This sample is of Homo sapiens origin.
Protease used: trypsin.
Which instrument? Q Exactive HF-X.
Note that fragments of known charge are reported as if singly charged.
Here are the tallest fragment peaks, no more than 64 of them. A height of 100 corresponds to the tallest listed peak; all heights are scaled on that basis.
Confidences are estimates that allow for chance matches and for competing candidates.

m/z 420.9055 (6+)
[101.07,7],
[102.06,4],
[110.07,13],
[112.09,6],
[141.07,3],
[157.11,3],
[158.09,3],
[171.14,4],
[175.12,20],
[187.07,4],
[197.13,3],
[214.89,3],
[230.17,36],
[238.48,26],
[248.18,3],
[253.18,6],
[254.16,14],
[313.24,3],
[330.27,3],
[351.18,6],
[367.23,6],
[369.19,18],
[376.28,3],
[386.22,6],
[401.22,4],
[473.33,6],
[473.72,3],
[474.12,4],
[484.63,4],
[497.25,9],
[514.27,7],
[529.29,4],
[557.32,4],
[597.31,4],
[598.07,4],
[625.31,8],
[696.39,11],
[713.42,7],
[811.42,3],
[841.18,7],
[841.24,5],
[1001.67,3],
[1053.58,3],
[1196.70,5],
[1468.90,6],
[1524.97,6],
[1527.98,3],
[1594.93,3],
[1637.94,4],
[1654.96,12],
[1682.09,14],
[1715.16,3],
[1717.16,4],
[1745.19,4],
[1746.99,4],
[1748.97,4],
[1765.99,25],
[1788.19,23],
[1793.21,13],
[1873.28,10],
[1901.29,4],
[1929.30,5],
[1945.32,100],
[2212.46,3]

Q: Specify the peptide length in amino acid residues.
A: It has 19 residues.

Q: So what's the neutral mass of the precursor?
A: 2519.389 Da, obtained as 6 × (m/z − 1.00728).

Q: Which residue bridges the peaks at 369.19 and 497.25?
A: That is a gap of 128.06, so it matches glutamine (Q) (residue mass 128.06).

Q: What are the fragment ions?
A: 175.12: y1 +R, 401.22: y3 +PE, 557.32: y4 +R, 713.42: y5 +R, 238.48: y5+++, 1468.90: y10, 1654.96: y12 +GE, 254.16: b2 +RP, 369.19: b3 +D, 497.25: b4 +Q, 625.31: b5 +Q, 157.11: y1-H2O, 158.09: y1-NH3, 696.39: y5-NH3, 811.42: y6-NH3, 1637.94: y12-NH3, 1765.99: y13-NH3, 351.18: b3-H2O, 597.31: a5, 101.07: imm. Q, 102.06: imm. E, 112.09: imm. R-NH3, 230.17: whole tag

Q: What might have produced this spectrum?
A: RPDQQLQGEGK(+229.16)IIDRRPER, probability 99%

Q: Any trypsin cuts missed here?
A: Missed after K11 and R15; count 2.

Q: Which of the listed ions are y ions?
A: y1, y3, y4, y5, y10 and y12.